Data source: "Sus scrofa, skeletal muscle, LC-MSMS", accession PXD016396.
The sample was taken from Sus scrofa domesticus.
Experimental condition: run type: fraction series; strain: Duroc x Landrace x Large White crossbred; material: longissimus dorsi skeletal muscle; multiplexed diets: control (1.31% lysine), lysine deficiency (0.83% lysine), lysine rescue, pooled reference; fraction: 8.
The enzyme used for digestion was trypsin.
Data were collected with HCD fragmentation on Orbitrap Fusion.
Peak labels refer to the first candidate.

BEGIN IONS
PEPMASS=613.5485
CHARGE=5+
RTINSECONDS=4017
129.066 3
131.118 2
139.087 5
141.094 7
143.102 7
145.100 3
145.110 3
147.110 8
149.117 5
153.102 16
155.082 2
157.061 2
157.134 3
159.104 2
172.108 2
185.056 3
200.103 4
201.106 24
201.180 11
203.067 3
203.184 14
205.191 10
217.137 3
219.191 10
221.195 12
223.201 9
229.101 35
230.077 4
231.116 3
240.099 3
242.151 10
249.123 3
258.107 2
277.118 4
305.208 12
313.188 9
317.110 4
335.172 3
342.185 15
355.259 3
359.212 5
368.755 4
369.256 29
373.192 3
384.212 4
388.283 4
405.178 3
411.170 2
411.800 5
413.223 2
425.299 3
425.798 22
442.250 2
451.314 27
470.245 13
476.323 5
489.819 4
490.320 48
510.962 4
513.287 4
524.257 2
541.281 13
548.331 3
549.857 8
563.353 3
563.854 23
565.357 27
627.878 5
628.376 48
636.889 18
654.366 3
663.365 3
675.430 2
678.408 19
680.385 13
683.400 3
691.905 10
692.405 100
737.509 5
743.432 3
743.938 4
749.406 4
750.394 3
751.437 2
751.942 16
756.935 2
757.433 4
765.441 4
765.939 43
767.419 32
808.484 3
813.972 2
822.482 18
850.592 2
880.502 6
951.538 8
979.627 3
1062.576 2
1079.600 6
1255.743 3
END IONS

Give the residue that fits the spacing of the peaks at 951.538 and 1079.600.
The gap equals 128.062 and corresponds to glutamine (Q), which has a residue mass of 128.059.

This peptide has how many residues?
18 residues long.

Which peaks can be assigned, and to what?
{"y_1": 451.314, "y_2": 565.357, "y_3": 680.385, "y_4": 767.419, "y_4 2+": 384.212, "y_5": 880.502, "y_6": 951.538, "y_7": 1079.600, "b_1": 737.509, "b_1 2+": 369.256, "b_2": 850.592, "b_2 2+": 425.798, "b_3": 979.627, "b_3 2+": 490.320, "b_4 2+": 563.854, "b_5": 1255.743, "b_5 2+": 628.376, "b_6 2+": 692.405, "b_7 2+": 765.939, "b_8 2+": 822.482, "y_2-NH3": 548.331, "y_3-NH3": 663.365, "y_4-H2O": 749.406, "y_4-NH3": 750.394, "y_7-NH3": 1062.576, "b_6-H2O 2+": 683.400, "b_7-H2O 2+": 756.935, "b_7-NH3 2+": 757.433, "b_8-NH3 2+": 813.972, "internal QA-CO": 172.108, "internal SN(+0.98)-H2O": 185.056, "internal QA": 200.103, "internal PM-CO": 201.106, "internal SN(+0.98)": 203.067, "internal PM": 229.101, "internal N(+0.98)N": 230.077, "internal EQ-H2O": 240.099, "internal LQ": 242.151, "internal EF-CO": 249.123, "internal EQ": 258.107, "internal EF": 277.118, "internal LQA": 313.188, "internal SN(+0.98)N": 317.110, "internal LPM": 342.185, "internal MLQ": 373.192, "internal FEQ": 405.178, "internal PMLQ": 470.245, "internal PMLQA": 541.281}

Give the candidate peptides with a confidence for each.
(+304.21)-K(+304.21)IEFEQFLPMLQAISN(+0.98)NK(+304.21)
Est. probability: 98%
Other contenders: none

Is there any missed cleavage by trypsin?
1 left uncut: after K1.

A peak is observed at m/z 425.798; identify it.
The ion b_2 2+ gives the peak at m/z 425.798; it corresponds to the first 2 residues (KI), charge 2+.

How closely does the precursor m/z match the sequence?
Computed m/z 613.5521, giving -5.9 ppm error.

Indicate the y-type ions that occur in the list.
y1, y2, y3, y4, y5, y6 and y7.